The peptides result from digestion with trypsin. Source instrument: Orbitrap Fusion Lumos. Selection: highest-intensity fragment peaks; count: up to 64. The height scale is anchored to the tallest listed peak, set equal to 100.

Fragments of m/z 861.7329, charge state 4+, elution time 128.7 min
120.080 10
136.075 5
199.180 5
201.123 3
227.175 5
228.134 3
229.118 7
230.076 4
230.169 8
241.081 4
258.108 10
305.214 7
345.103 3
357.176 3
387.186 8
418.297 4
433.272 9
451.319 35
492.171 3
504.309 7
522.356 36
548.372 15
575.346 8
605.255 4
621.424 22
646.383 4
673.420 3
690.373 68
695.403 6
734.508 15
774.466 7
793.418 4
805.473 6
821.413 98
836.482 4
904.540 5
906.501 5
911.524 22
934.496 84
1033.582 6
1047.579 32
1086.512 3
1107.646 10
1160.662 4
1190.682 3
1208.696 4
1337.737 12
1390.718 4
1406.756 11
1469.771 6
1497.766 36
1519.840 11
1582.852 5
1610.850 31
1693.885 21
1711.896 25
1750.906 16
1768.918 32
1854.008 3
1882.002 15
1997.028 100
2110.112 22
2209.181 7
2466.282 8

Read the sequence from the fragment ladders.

Given a precursor m/z of 861.7329 and a charge of 4+, the neutral mass equals 3442.902 Da.

Start at 19.018 (water plus a proton) and follow the y series from the C-terminus:
y1 451.319: +432.301 = K(+304.21)
y2 522.356: +71.037 = A
y3 621.424: +99.068 = V
y4 734.508: +113.084 = L/I
Difference between MH+ and the last y ion: 2709.40 = residues left unassigned

Series: b; read from: N-terminus; start: a proton (1.007):
b1 418.297: +417.290 = L/I with the terminal +304.21
b ion 774.466: +356.169 = residues left unassigned
b ion 911.524: +137.058 = H
b ion 1107.646: +196.122 = a gap that may be P + V (this step gives no order)
b ion 1208.696: +101.050 = T
b ion 1337.737: +129.041 = E
b ion 1497.766: +160.029 = C(+57.02)
b ion 1610.850: +113.084 = L/I
b ion 1711.896: +101.046 = T
b ion 1768.918: +57.022 = G
b ion 1882.002: +113.084 = L/I
b ion 1997.028: +115.026 = D
b ion 2110.112: +113.084 = L/I
b ion 2209.181: +99.069 = V
b ion 2466.282: +257.101 = a gap that may be A + W, or C(+57.02) + P, or E + Q (this step gives no order)

The complement of y 734.508 lies 244.13 from b 2466.282: a gap that may be F + P, or L/I + M (this step gives no order)

So far the sequence reads [+304.2071]-L<gap 356.169>H<gap 196.122>TEC[+57.0215]LTGLDLV<gap 257.101><gap 244.13>LVAK[+304.2071], with masses in place of the unread parts. L is written for L/I.

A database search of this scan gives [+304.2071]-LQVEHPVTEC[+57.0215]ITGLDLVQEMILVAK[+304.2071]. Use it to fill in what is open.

QVE weighs 356.170, for the gap of 356.169.
PV weighs 196.121, for the gap of 196.122.
QE weighs 257.101, for the gap of 257.101.
MI weighs 244.125, for the gap of 244.13.
Calculated mass 3442.906 Da; observed 3442.902 Da.

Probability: 0.99
Fragment ions: 199.18 int. IL-CO, 201.12 int. VT, 227.18 int. IL, 228.13 int. QV, 229.12 int. VE, 258.11 int. QE, 305.21 intact tag, 357.18 int. QVE, 387.19 int. TGLD, 418.30 b1+, 451.32 y1+, 522.36 y2+, 621.42 y3+, 734.51 y4+, 774.47 b4+, 911.52 b5+, 1107.65 b7+, 1190.68 b8-H2O+, 1208.70 b8+, 1337.74 b9+, 1469.77 a10+, 1497.77 b10+, 1582.85 a11+, 1610.85 b11+, 1693.89 b12-H2O+, 1711.90 b12+, 1750.91 b13-H2O+, 1768.92 b13+, 1854.01 a14+, 1882.00 b14+, 1997.03 b15+, 2110.11 b16+, 2209.18 b17+, 2466.28 b19+